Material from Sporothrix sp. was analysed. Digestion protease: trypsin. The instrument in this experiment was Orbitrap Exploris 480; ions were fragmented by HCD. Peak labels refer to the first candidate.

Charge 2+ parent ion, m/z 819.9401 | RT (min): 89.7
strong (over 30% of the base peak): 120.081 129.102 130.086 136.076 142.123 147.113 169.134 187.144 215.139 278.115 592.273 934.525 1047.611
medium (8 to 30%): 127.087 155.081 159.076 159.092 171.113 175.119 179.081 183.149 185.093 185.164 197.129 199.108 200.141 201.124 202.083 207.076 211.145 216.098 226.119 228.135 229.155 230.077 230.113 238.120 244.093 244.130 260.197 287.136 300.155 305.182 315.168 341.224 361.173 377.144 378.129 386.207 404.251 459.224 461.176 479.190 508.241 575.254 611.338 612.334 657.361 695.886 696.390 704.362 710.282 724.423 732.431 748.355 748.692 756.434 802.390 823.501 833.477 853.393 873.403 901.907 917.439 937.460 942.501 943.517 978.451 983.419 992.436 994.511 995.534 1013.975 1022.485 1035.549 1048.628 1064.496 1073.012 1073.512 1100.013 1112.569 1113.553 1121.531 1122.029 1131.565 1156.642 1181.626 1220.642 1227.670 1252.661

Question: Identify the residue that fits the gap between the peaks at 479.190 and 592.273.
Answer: The gap is 113.083, which matches leucine or isoleucine (L/I), residue mass 113.084.

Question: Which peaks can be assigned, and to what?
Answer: 129.102 (y1-H2O), 130.086 (y1-NH3), 136.076 (imm Y), 147.113 (y1), 179.081 (a1), 200.141 (y2-H2O), 201.124 (y2-NH3), 207.076 (b1), 278.115 (b2), 305.182 (y3), 315.168 (int SNL), 386.207 (int ASNL), 404.251 (y4), 461.176 (b4-H2O), 479.190 (b4), 575.254 (b5-NH3), 592.273 (b5), 732.431 (y7), 833.477 (y8), 934.525 (y9), 1047.611 (y10)

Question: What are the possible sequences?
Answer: {"(carb)-YASNLITTSQLVSAK": "90%"}

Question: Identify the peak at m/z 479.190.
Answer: The m/z 479.190 peak is b4, meaning the first 4 residues (YASN), charge 1+.

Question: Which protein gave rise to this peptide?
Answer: RuvB-like helicase (RVB2, A0ABP0BD68, Sporothrix eucalyptigena), residues 399 to 413.

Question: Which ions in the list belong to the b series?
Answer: b1, b2, b4 and b5.

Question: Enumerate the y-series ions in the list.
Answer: y1, y3, y4, y7, y8, y9 and y10.